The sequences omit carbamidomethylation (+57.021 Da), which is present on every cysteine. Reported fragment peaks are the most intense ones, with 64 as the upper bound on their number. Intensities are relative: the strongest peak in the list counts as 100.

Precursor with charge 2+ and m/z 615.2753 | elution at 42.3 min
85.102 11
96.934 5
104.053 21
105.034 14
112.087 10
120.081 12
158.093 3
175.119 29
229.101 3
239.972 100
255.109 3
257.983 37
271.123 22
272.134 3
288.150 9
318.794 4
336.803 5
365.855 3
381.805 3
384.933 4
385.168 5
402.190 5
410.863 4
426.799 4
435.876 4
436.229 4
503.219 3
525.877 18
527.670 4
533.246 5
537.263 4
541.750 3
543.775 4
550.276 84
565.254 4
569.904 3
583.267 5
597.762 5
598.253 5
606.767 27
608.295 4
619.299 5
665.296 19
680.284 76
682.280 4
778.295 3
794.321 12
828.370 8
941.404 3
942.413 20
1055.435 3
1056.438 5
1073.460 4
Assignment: MRNYN(+0.98)NFNR (confident)
PTMs: deamidation on N5 | Chemical formula: C51H76N18O16S | Calculated mass: 1228.5407 Da | Mass error: -3.8 ppm | Bond coverage: 7 of 8 | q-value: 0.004
Ions assigned:
85.102 11 ?
96.934 5 ?
104.053 21 imm M
105.034 14 ?
112.087 10 imm R-NH3
120.081 12 imm F
158.093 3 y1-NH3+
175.119 29 y1+
229.101 3 ?
239.972 100 ?
255.109 3 ?
257.983 37 ?
271.123 22 b2-NH3+
272.134 3 y2-NH3+
288.150 9 b2+
318.794 4 ?
336.803 5 ?
365.855 3 ?
381.805 3 ?
384.933 4 ?
385.168 5 b3-NH3+
402.190 5 b3+
410.863 4 ?
426.799 4 ?
435.876 4 ?
436.229 4 y3+
503.219 3 ?
525.877 18 ?
527.670 4 ?
533.246 5 y4-NH3+
537.263 4 a4+
541.750 3 ?
543.775 4 ?
550.276 84 y4+
565.254 4 b4+
569.904 3 ?
583.267 5 ?
597.762 5 ?
598.253 5 ?
606.767 27 parent-NH3++
608.295 4 ?
619.299 5 ?
665.296 19 y5+
680.284 76 b5+
682.280 4 ?
778.295 3 ?
794.321 12 b6+
828.370 8 y6+
941.404 3 b7+
942.413 20 y7+
1055.435 3 b8+
1056.438 5 ?
1073.460 4 ?

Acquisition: The study's record names Leishmania tarentolae and Trypanosoma cruzi strain CL Brener. The study determines the cryo-EM structure of the 43S pre-initiation complex from Trypanosoma cruzi and compares features with mammals. Mass spectrometry identified the protein composition of purified initiation complexes, including a kinetoplastid-specific DDX60-like helicase. Proteins were proteolysed with trypsin. For these measurements the instrument was Q Exactive.